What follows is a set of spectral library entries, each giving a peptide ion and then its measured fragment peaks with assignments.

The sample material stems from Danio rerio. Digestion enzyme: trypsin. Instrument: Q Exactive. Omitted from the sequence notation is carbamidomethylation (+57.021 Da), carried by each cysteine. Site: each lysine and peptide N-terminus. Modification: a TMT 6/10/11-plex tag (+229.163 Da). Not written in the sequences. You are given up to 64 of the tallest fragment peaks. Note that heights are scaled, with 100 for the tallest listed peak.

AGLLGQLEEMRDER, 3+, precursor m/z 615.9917
102.056	10	E immonium
110.072	31	?
112.088	11	R-NH3 immonium
120.081	46	?
124.087	15	?
175.119	53	y1
186.087	10	?
188.161	11	?
230.170	94	intact tag
248.180	16	?
273.213	11	a1
301.208	12	b1
304.161	100	y2
309.941	10	?
329.239	12	?
358.229	33	b2
376.275	51	?
393.234	16	?
443.317	15	a3
471.314	62	b3
475.345	39	?
574.413	15	?
575.425	11	?
584.397	13	b4
588.339	46	?
641.418	13	b5
687.407	42	?
769.476	14	b6
1246.543	13	?
1781.766	12	?
How sure: 99%